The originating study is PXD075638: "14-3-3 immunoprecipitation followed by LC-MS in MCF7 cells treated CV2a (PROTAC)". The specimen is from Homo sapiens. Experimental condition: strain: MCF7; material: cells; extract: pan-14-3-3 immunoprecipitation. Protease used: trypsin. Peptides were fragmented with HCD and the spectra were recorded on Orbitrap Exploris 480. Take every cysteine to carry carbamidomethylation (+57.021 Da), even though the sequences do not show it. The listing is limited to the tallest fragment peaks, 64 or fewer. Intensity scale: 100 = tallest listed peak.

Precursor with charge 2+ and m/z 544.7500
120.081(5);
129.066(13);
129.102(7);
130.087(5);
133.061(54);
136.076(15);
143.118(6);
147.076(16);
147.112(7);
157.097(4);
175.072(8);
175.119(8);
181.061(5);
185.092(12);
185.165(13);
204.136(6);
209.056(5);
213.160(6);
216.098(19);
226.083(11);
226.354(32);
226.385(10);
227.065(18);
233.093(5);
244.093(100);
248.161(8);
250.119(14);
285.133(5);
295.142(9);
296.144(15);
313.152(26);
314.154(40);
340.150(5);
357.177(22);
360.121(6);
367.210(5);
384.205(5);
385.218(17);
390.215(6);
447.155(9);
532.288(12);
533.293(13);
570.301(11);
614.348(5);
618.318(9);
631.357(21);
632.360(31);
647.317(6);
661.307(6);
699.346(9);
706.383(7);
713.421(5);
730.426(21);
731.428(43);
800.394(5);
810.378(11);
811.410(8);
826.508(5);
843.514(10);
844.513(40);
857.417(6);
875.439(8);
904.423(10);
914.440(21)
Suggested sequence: SSGGTEFFTR
Chance of being right: 0.90
Modifications: none
Theoretical neutral mass: 1087.4934 Da
Precursor mass error: -7.3 ppm
Measured neutral mass: 1087.485 Da
Residues the ladder does not order: F7-T9
Annotated peaks:
  120.081 immonium F
  147.076 a2
  175.072 b2
  175.119 y1
  570.301 y4
  699.346 y5
  800.394 y6
  857.417 y7
  914.440 y8
Probable second peptide in the scan: DQLVVFHTK, 2+, precursor 543.80. Ions: y1 147.112, b2 244.093, y2 248.161, b3 357.177, y3 385.218, y4 532.288, y5 631.357, y6 730.426, y7 843.514